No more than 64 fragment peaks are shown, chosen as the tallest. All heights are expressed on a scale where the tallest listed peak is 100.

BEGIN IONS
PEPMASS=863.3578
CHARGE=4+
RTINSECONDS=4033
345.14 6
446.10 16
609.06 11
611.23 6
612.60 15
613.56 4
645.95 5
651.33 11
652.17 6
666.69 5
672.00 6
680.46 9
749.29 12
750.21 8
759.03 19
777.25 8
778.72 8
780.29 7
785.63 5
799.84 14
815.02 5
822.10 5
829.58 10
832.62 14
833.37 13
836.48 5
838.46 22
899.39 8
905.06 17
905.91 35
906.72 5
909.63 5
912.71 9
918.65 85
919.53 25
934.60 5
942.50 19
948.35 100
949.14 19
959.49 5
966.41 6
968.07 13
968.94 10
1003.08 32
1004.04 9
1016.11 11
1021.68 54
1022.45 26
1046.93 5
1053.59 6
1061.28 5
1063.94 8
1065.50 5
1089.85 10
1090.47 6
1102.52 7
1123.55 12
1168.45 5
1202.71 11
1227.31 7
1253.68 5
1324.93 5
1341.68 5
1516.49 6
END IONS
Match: C[+57.0215]N[-17.0265]MGYEYSERGDAVC[+57.0215]TESGWRPLPSC[+57.0215]EEK, probability 80%; or none of these, probability 20%
Neutral mass: 3449.402 Da
Fragment annotation: 446.10 b4; 609.06 b5; 612.60 y15^3; 651.33 y10^2; 749.29 y6; 759.03 b13^2; 829.58 y14-H2O^2; 838.46 y14^2; 905.06 y23^3; 918.65 y15^2; 948.35 y24^3; 959.49 y8; 968.07 y16^2; 1021.68 y26^3; 1046.93 b18^2; 1061.28 y18^2; 1089.85 y19^2; 1168.45 b20^2; 1341.68 y11-NH3; 1516.49 b13

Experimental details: The sample was taken from Homo sapiens. Sample conditions: material: blood plasma, immunodepleted of 14 abundant proteins. The proteins were cleaved with trypsin. These are CID spectra acquired on LTQ Orbitrap Elite. The fragment scans are low resolution (about ±0.5 m/z).